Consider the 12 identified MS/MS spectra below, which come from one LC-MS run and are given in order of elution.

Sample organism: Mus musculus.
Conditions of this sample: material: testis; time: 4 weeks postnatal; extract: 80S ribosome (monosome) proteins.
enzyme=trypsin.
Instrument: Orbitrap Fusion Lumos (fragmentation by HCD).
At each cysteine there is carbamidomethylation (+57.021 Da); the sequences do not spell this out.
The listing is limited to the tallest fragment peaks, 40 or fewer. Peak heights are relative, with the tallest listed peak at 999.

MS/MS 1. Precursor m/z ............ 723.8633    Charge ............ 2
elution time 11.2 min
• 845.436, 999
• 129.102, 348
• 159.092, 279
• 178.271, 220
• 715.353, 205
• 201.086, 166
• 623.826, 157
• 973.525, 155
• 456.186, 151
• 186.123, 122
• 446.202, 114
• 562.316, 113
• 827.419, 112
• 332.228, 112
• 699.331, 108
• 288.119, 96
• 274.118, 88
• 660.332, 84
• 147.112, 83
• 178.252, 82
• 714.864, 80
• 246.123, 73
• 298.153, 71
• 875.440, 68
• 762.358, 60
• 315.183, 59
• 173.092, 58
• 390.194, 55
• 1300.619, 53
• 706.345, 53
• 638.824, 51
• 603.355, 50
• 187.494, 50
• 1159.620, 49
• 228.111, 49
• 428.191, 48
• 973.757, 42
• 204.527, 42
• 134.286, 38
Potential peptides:
1. AESWKPADTEGKK 0.99
Formula: C63H99N17O22; Calculated mass: 1445.7151 Da; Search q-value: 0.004; Source protein: Eukaryotic translation initiation factor 4 gamma 3 (Eif4g3, Q80XI3)
Assignments:
| m/z | ion |
|---|---|
| 147.112 | y1 +K |
| 332.228 | y3 +GK |
| 562.316 | y5 +TE |
| 845.436 | y8 +PAD |
| 973.525 | y9 +K |
| 1159.620 | y10 +W |
| 623.826 | y11 2+ +S |
| 201.086 | b2 +AE |
| 288.119 | b3 +S |
| 1300.619 | b12 |
| 129.102 | y1-H2O |
| 660.332 | y6-NH3 |
| 827.419 | y8-H2O |
| 456.186 | b4-H2O |
| 173.092 | a2 |
| 714.864 | precursor-H2O 2+ |
| 715.353 | precursor-NH3 2+ |
| 186.123 | int(GK) |
| 246.123 | int(SW-CO) |
| 274.118 | int(SW) |
| 315.183 | int(WK) |
| 159.092 | imm(W) |

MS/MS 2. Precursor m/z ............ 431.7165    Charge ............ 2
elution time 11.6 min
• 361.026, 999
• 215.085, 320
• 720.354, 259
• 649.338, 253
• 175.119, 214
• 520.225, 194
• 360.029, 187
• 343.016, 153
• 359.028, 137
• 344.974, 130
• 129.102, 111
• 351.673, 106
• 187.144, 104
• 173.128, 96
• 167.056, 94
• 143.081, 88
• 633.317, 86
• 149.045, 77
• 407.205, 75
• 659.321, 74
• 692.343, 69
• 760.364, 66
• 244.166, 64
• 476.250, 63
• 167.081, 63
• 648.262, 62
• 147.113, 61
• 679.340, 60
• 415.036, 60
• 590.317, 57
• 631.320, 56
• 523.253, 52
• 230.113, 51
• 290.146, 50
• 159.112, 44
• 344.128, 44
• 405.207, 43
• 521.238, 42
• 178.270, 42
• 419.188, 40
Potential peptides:
1. AASLTEDR 0.99
Formula: C34H59N11O15; Calculated mass: 861.4192 Da; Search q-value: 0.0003; Source protein: Eukaryotic translation initiation factor 4 gamma 1 (Eif4g1, Q6NZJ6)
Assignments:
| m/z | ion |
|---|---|
| 175.119 | y1 +R |
| 290.146 | y2 +D |
| 419.188 | y3 +E |
| 633.317 | y5 +LT |
| 720.354 | y6 +S |
| 143.081 | b2 +AA |
| 230.113 | b3 +S |
| 351.673 | y6-H2O 2+ |

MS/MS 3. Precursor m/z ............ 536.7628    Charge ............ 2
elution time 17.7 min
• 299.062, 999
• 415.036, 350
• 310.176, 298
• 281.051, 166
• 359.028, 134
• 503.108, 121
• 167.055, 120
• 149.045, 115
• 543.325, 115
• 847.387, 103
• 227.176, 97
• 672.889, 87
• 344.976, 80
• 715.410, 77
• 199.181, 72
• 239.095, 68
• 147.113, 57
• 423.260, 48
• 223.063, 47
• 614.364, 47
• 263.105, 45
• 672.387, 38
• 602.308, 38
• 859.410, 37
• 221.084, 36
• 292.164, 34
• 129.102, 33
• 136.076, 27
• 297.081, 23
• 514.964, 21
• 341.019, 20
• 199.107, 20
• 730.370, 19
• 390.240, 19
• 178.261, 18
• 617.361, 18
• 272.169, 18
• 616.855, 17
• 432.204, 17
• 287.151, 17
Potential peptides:
1. VNEQGICPR 0.90
Formula: C43H73N15O15S; Calculated mass: 1071.5131 Da; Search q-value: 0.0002; Source protein: E3 ubiquitin-protein ligase TRIM41 (Trim41, Q5NCC3)
Assignments:
| m/z | ion |
|---|---|
| 272.169 | y2 +PR |
| 432.204 | y3 +C |
| 602.308 | y5 +GI |
| 730.370 | y6 +Q |
| 859.410 | y7 +E |

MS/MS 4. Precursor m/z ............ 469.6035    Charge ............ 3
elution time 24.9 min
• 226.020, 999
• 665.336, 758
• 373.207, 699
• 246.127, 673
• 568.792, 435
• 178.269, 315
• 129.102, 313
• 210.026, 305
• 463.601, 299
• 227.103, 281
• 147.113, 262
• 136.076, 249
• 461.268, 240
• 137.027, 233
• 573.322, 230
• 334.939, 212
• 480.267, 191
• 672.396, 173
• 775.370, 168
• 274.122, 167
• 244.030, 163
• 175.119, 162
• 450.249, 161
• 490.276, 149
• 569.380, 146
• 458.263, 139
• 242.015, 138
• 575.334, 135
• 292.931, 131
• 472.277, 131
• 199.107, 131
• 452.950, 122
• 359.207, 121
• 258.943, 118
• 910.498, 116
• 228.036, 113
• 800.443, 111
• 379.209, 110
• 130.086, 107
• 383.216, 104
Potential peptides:
1. EKLHVQVTVPEK 0.99
Formula: C63H107N17O19; Calculated mass: 1405.7929 Da; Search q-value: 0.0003; Source protein: Disintegrin and metalloproteinase domain-containing protein 2 (Adam2, Q60718)
Assignments:
| m/z | ion |
|---|---|
| 147.113 | y1 +K |
| 373.207 | y3 +PE |
| 472.277 | y4 +V |
| 573.322 | y5 +T |
| 672.396 | y6 +V |
| 800.443 | y7 +Q |
| 575.334 | y10 2+ +LHV |
| 129.102 | y1-H2O |
| 130.086 | y1-NH3 |
| 490.276 | b4-H2O |
| 359.207 | b6-H2O 2+ |
| 463.601 | precursor-H2O 3+ |

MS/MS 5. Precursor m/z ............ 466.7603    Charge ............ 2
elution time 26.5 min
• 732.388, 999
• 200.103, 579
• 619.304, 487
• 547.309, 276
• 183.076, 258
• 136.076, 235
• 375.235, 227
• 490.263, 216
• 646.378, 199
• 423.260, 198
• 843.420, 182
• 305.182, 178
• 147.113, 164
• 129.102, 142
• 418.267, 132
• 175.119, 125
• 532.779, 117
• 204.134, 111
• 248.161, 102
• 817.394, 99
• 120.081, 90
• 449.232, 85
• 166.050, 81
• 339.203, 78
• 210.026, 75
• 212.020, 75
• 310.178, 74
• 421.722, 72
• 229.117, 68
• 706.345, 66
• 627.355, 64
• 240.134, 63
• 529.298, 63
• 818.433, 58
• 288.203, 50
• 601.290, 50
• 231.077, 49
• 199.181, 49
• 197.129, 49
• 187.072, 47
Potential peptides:
1. EGVVEITGK as its M+1 isotope 0.90
Formula: C40H70N10O15; Calculated mass: 930.5022 Da
Assignments:
| m/z | ion |
|---|---|
| 147.113 | y1 +K |
| 204.134 | y2 +G |
| 305.182 | y3 +T |
| 418.267 | y4 +I |
| 547.309 | y5 +E |
| 646.378 | y6 +V |
| 187.072 | b2 +EG |
| 129.102 | y1-H2O |
| 529.298 | y5-H2O |

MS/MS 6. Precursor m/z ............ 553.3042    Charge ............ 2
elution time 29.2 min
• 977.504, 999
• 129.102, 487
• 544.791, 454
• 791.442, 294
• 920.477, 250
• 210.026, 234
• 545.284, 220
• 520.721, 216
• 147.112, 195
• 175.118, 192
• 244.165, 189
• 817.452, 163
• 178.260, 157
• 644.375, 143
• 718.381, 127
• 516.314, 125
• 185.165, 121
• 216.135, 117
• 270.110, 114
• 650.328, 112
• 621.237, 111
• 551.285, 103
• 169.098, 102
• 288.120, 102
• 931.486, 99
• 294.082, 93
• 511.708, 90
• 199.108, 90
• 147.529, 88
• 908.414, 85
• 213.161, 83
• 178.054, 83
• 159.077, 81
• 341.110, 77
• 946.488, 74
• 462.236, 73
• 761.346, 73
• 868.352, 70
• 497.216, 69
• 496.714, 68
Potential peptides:
1. KGEFQEVLR 0.99
Formula: C49H80N14O15; Calculated mass: 1104.5928 Da; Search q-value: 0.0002; Source protein: Transducin beta-like protein 2 (Tbl2, Q9R099)
Assignments:
| m/z | ion |
|---|---|
| 175.118 | y1 +R |
| 516.314 | y4 +EVL |
| 644.375 | y5 +Q |
| 791.442 | y6 +F |
| 920.477 | y7 +E |
| 977.504 | y8 +G |
| 462.236 | b4 |
| 931.486 | b8 |
| 169.098 | b2-NH3 |
| 544.791 | precursor-NH3 2+ |
| 185.165 | int(VL-CO) |
| 213.161 | int(VL) |

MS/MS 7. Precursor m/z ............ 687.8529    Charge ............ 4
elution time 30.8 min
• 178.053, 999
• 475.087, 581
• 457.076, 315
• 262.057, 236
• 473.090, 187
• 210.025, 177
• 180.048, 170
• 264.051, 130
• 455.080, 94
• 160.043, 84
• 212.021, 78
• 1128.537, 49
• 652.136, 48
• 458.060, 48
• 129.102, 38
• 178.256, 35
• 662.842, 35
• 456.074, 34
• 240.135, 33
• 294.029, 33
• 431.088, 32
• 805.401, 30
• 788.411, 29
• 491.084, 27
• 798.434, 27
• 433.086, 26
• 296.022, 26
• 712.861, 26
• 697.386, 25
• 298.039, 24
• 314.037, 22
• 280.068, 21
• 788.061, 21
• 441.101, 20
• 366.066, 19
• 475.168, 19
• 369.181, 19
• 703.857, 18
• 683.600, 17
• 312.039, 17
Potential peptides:
1. EKEPTKPLESPTSPVSNETTSSFKK 0.90
Formula: C119H194N30O44; Calculated mass: 2747.3865 Da; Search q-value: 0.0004; Source protein: A-kinase anchor protein 12 (Akap12, Q9WTQ5)
Assignments:
| m/z | ion |
|---|---|
| 697.386 | y6 |
| 798.434 | y7 +T |
| 1128.537 | y10 +SNE |
| 662.842 | y12 2+ +PV |
| 805.401 | y15 2+ +PTS |
| 788.061 | y22 3+ |
| 712.861 | b13 2+ |
| 129.102 | y1-H2O |
| 240.135 | b2-H2O |
| 369.181 | b3-H2O |
| 703.857 | b13-H2O 2+ |
| 683.600 | precursor-NH3 4+ |

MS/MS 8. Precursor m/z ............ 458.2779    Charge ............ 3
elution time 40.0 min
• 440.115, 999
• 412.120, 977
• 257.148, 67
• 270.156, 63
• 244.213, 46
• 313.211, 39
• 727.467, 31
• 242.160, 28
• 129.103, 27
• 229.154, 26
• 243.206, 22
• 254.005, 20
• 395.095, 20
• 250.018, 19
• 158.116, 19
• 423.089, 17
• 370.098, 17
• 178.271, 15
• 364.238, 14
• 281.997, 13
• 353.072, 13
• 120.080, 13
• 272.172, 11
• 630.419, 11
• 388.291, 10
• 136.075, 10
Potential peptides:
1. FKEQLPEILKK 0.90
Formula: C65H109N15O17; Calculated mass: 1371.8126 Da; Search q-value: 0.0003; Source protein: Melanoma-associated antigen B4 (Mageb4, A2A9R3)
Assignments:
| m/z | ion |
|---|---|
| 388.291 | y3 +LKK |
| 630.419 | y5 +EI |
| 727.467 | y6 +P |
| 364.238 | y6 2+ |
| 129.103 | y1-H2O |
| 120.080 | imm(F) |

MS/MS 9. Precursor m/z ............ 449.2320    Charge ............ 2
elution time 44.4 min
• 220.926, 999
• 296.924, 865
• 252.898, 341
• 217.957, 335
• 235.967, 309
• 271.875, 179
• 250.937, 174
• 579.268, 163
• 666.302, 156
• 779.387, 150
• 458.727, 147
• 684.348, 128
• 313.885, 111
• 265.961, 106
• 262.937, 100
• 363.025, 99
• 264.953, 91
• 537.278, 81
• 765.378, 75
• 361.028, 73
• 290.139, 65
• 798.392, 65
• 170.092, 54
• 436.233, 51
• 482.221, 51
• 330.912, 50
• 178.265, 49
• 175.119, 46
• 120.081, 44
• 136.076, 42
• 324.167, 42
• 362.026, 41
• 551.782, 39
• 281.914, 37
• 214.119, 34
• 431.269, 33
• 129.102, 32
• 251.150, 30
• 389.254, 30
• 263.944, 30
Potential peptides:
1. VNFTFNR 0.90
Formula: C41H60N12O11; Calculated mass: 896.4505 Da; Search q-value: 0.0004; Source protein: Putative helicase MOV-10 (Mov10, P23249)
Assignments:
| m/z | ion |
|---|---|
| 175.119 | y1 +R |
| 436.233 | y3 +FN |
| 537.278 | y4 +T |
| 684.348 | y5 +F |
| 798.392 | y6 +N |
| 214.119 | b2 +VN |
| 120.081 | imm(F) |
Further peaks fit a co-eluting peptide: NMSVHLSPCFR, charge 3, m/z 449.88; its peaks: y3 482.221, y4 579.268, y5 666.302, y6 779.387

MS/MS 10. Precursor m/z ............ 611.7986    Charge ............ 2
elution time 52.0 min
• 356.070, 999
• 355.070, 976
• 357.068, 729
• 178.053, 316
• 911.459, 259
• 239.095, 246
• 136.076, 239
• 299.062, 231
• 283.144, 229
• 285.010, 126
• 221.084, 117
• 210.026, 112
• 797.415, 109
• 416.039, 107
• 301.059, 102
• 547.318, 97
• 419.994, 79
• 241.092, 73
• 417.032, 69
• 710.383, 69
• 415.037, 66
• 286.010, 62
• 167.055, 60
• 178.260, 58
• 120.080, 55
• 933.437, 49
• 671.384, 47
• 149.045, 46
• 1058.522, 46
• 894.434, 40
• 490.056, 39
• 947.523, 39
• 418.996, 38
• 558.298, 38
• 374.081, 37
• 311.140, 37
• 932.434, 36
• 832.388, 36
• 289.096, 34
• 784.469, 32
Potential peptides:
1. YFNSYTLTGR as its M+1 isotope 0.90
Formula: C56H80N14O17; Calculated mass: 1220.5826 Da
Assignments:
| m/z | ion |
|---|---|
| 547.318 | y5 |
| 710.383 | y6 +Y |
| 797.415 | y7 +S |
| 911.459 | y8 +N |
| 1058.522 | y9 +F |
| 311.140 | b2 +YF |
| 894.434 | y8-NH3 |
| 283.144 | a2 |
| 120.080 | imm(F) |
| 136.076 | imm(Y) |

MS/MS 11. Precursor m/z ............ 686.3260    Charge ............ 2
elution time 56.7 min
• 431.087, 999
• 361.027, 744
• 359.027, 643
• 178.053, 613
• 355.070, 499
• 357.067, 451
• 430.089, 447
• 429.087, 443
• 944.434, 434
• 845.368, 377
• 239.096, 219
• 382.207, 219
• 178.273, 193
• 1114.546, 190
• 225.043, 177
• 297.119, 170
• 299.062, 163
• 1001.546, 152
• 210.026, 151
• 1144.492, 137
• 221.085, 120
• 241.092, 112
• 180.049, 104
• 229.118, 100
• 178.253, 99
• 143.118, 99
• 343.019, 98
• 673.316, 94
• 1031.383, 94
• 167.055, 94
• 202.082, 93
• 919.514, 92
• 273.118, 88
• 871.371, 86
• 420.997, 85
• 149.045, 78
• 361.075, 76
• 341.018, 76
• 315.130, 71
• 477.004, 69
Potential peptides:
1. EQGIVGDYDFTK 0.90
Formula: C61H90N14O22; Calculated mass: 1370.6354 Da; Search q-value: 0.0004; Source protein: Serine/threonine-protein kinase 31 (Stk31, Q99MW1)
Assignments:
| m/z | ion |
|---|---|
| 673.316 | y5 |
| 845.368 | y7 +GD |
| 944.434 | y8 +V |
| 1114.546 | y10 +GI |
| 315.130 | b3 +EQG |
| 297.119 | b3-H2O |

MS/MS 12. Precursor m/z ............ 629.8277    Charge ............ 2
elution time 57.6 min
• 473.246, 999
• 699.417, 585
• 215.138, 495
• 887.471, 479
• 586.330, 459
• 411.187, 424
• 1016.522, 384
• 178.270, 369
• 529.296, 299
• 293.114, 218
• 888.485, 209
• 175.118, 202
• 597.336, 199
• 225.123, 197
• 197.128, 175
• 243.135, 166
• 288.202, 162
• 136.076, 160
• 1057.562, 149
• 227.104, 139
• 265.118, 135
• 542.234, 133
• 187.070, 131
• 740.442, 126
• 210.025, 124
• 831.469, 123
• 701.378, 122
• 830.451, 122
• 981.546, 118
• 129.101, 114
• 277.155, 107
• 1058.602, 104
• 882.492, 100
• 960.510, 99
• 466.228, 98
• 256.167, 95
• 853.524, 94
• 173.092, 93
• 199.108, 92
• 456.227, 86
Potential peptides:
1. ELEGMLLPSNR 0.99
Formula: C53H91N15O18S; Calculated mass: 1257.6387 Da; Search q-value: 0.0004; Source protein: Protein OS-9 (Os9, Q8K2C7)
Assignments:
| m/z | ion |
|---|---|
| 175.118 | y1 +R |
| 473.246 | y4 +PSN |
| 586.330 | y5 +L |
| 699.417 | y6 +L |
| 830.451 | y7 +M |
| 887.471 | y8 +G |
| 1016.522 | y9 +E |
| 243.135 | b2 +EL |
| 456.227 | y4-NH3 |
| 225.123 | b2-H2O |
| 411.187 | b4-H2O |
| 542.234 | b5-H2O |
| 215.138 | a2 |
| 187.070 | int(EG) |